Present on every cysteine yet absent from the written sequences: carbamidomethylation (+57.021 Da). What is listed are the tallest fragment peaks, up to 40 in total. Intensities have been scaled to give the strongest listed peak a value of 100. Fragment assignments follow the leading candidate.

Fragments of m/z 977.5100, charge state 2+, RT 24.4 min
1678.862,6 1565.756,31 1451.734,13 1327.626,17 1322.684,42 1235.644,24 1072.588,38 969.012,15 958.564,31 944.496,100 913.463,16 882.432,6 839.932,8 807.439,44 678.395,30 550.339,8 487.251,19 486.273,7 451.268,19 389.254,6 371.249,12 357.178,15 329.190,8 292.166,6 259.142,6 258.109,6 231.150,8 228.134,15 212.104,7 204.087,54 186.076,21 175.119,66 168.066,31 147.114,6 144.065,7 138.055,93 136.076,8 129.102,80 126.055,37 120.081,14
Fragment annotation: 120.081: imm. F; 136.076: imm. Y; 175.119: y1; 228.134: LN internal; 258.109: EQ internal; 259.142: b2-NH3; 292.166: YK internal; 357.178: LNE internal; 371.249: b3-H2O; 389.254: b3; 451.268: y3; 486.273: b4-NH3; 550.339: y4; 678.395: y5; 807.439: y6; 839.932: y13^2; 882.432: b7; 913.463: y14^2; 944.496: y7; 969.012: prec-NH3^2; 1072.588: y8; 1235.644: y9; 1322.684: y10; 1451.734: y11; 1565.756: y12; 1678.862: y13
Top hit: KFLNESYKHEQVYIR
How sure: very strong
Mods: none
Monoisotopic mass: 1953.0108 Da
Precursor error: -2.8 ppm
Bond coverage: 13 of 14
Residues the ladder does not order: Y13-I14

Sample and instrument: The analysed material came from Homo sapiens. Conditions of this sample: material: ejaculated spermatozoa. Digestion protease: trypsin. The fragments were produced by HCD.